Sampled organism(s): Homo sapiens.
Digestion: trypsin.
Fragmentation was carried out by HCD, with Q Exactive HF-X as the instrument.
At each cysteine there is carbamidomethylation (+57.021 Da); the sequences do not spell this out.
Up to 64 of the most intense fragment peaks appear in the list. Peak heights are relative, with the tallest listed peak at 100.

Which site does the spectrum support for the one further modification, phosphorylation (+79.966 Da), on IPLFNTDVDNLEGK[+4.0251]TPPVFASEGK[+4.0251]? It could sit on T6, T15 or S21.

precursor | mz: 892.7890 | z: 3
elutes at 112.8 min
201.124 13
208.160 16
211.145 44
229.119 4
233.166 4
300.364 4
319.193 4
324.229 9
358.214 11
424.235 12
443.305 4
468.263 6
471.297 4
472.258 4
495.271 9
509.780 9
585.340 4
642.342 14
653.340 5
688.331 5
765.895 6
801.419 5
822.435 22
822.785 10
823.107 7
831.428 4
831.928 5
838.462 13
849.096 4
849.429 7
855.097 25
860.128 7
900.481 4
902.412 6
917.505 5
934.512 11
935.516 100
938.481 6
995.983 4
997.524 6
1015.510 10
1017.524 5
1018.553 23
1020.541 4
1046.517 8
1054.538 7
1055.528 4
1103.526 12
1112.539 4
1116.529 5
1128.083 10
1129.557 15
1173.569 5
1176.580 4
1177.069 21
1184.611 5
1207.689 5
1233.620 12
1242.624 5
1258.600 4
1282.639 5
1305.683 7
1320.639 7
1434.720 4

IPLFNTDVDNLEGK[+4.0251]T[+79.9663]PPVFASEGK[+4.0251], with T15 as the site. y6+ at 642.342, y8+ at 838.462 and y9+ at 935.516 can be explained by T15 but not by S21. Localization to T15 is in line with b9+ at 1015.510, b10+ at 1129.557 and y12+ at 1305.683; localization to T6 is not.

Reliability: 99%
Fragment ions:
- y2+, 208.160
- y4+, 424.235
- y5+, 495.271
- y6+, 642.342
- y8+, 838.462
- y9+, 935.516
- y9++, 468.263
- y10+, 1116.529
- y12+, 1305.683
- y12++, 653.340
- y13+, 1434.720
- y15++, 831.428
- y17++, 938.481
- y18++, 995.983
- y19++, 1046.517
- y20++, 1103.526
- y21++, 1177.069
- y22++, 1233.620
- y23+++, 855.097
- b2+, 211.145
- b3+, 324.229
- b4+, 471.297
- b5+, 585.340
- b7+, 801.419
- b8+, 900.481
- b9+, 1015.510
- b10+, 1129.557
- y3-H2O+, 319.193
- y9-H2O+, 917.505
- y10-H3PO4+, 1018.553
- y10-H3PO4++, 509.780
- y12-H3PO4+, 1207.689
- y14-NH3++, 765.895
- y19-H3PO4++, 997.524
- y20-H3PO4++, 1054.538
- y21-H3PO4++, 1128.083
- y22-H3PO4++, 1184.611
- b10-NH3+, 1112.539
- b15-H3PO4++, 822.435
- a4+, 443.305
- precursor-H3PO4+++, 860.128
- int. PLF, 358.214
- int. PLFN, 472.258
- int. PLFNTD, 688.331
- y15++ isotope, 831.928